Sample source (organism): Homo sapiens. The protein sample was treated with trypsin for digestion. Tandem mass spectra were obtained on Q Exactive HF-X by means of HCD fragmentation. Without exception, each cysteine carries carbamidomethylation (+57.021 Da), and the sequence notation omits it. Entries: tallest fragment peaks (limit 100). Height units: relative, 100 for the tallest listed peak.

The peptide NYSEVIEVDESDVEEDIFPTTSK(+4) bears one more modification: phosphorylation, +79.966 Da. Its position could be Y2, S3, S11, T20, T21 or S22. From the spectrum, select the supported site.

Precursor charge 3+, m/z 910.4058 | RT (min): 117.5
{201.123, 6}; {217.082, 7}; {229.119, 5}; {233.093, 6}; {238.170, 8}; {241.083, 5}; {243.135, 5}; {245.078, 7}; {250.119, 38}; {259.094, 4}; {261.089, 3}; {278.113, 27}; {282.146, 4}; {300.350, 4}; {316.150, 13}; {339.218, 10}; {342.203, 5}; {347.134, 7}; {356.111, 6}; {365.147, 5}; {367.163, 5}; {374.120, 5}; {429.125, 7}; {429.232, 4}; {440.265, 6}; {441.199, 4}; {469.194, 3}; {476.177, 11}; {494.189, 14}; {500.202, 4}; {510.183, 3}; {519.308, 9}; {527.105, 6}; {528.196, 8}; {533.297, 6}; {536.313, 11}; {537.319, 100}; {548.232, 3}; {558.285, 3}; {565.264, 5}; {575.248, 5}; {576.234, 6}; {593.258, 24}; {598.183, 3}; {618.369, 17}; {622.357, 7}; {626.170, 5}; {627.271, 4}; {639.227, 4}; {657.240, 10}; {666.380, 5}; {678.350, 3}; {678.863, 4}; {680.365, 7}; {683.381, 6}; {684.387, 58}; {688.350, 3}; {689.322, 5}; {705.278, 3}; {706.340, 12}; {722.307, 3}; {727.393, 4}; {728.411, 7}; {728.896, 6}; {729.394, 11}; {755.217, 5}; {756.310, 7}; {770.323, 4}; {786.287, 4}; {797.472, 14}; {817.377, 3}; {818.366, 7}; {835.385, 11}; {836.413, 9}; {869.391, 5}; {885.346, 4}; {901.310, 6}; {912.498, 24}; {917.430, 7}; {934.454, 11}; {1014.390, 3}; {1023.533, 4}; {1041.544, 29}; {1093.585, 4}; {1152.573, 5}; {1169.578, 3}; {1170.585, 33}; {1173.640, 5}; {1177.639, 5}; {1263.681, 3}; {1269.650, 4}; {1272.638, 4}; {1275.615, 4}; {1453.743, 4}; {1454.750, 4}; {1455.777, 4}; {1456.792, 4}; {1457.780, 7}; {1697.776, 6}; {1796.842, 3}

S11 bears the modification, and the peptide is NYSEVIEVDES(ph)DVEEDIFPTTSK(+4). The ion evidence from b4 at 494.189, b5 at 593.258 and b6 at 706.340 matches a modified S11 and not a modification on S3. ion(s): b2 at 278.113, b4 at 494.189 and b5 at 593.258 | fits: S11 | does not fit: Y2. The signal assigned to y5 at 537.319, y6 at 684.387 and y10 at 1170.585 is compatible with S11 and not with T20.

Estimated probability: 99%
Ion assignments: 201.12 -> int EV-CO | 217.08 -> int SE | 229.12 -> int EV | 238.17 -> y2 | 241.08 -> int EE-H2O | 243.14 -> int IE | 245.08 -> int DE | 250.12 -> a2 | 259.09 -> int EE | 261.09 -> b2-NH3 | 278.11 -> b2 | 316.15 -> int SEV | 339.22 -> y3 | 342.20 -> int EVI | 347.13 -> b3-H2O | 356.11 -> int EED-H2O | 365.15 -> b3 | 374.12 -> int EED | 429.23 -> int SEVI | 440.27 -> y4 | 476.18 -> b4-H2O | 494.19 -> b4 | 519.31 -> y5-H2O | 527.11 -> int DES(ph)D | 537.32 -> y5 | 565.26 -> a5 | 575.25 -> b5-H2O | 576.23 -> b5-NH3 | 593.26 -> b5 | 666.38 -> y6-H2O | 678.35 -> a6 | 684.39 -> y6 | 706.34 -> b6 | 797.47 -> y7 | 817.38 -> b7-H2O | 818.37 -> b7-NH3 | 835.39 -> b7 | 912.50 -> y8 | 917.43 -> b8-NH3 | 934.45 -> b8 | 1023.53 -> y9-H2O | 1041.54 -> y9 | 1152.57 -> y10-H2O | 1170.59 -> y10 | 1269.65 -> y11 | 1697.78 -> y15-H3PO4 | 1796.84 -> y16-H3PO4